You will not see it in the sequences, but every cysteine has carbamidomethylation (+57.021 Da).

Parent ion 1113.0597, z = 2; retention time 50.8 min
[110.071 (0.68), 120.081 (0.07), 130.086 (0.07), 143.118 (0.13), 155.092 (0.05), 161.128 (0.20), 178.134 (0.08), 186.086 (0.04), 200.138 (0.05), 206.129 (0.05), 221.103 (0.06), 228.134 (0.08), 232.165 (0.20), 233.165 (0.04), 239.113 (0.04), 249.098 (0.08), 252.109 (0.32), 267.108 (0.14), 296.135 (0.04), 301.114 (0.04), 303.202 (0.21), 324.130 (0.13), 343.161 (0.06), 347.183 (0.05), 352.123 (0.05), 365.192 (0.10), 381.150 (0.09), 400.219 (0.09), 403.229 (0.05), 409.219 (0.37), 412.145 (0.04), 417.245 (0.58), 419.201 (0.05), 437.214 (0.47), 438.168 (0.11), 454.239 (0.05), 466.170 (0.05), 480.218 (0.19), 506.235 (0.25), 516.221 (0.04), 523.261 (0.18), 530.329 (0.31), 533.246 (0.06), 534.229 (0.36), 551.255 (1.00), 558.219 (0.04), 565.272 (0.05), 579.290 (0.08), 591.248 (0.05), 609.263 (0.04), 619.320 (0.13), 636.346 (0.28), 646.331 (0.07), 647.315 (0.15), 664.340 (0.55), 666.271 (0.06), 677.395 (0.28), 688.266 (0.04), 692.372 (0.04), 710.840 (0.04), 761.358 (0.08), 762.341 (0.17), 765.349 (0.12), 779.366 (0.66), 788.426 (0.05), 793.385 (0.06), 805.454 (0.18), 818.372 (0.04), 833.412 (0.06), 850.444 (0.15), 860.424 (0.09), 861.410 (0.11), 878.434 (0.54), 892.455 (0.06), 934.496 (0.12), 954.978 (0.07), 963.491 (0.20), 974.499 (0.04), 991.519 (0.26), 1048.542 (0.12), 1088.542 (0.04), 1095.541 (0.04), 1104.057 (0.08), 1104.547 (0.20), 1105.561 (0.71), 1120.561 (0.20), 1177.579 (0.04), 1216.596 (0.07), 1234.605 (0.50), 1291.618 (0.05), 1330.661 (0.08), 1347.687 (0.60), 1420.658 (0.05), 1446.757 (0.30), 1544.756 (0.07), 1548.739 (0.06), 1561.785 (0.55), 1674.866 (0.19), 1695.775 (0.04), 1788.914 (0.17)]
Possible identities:
* LGEHNIEVLEGNEQFINAAK (90%)
Modified residues: none
Chemical formula: C97H153N27O33
Monoisotopic mass: 2224.1124 Da
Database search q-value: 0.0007
Neutral mass: 2224.105 Da
Ion assignments:
mz,ion
403.229,y4
1561.785,y14
1674.866,y15
1788.914,y16
963.491,y17++
437.214,b4
551.255,b5
664.340,b6
793.385,b7
892.455,b8
130.086,y1-NH3
200.138,y2-H2O
954.978,y17-NH3++
419.201,b4-H2O
533.246,b5-H2O
534.229,b5-NH3
646.331,b6-H2O
647.315,b6-NH3
143.118,a2
409.219,a4
523.261,a5
636.346,a6
1104.057,parent-H2O++
1104.547,parent-NH3++
301.114,internal-EGN
324.130,internal-GEH
365.192,internal-HNI
381.150,internal-EHN
110.071,H immonium
120.081,F immonium

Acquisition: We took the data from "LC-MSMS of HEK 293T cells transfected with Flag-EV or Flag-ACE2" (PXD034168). The sample under study is from Homo sapiens. The sample: strain: HEK293T; material: cell lysate; genotype: Flag-ACE2 overexpression; treatment: bait: Flag-ACE2; extract: anti-FLAG M2 immunoprecipitation, whole gel lane. Proteins were digested with trypsin. Spectra were recorded on Q Exactive HF using HCD fragmentation.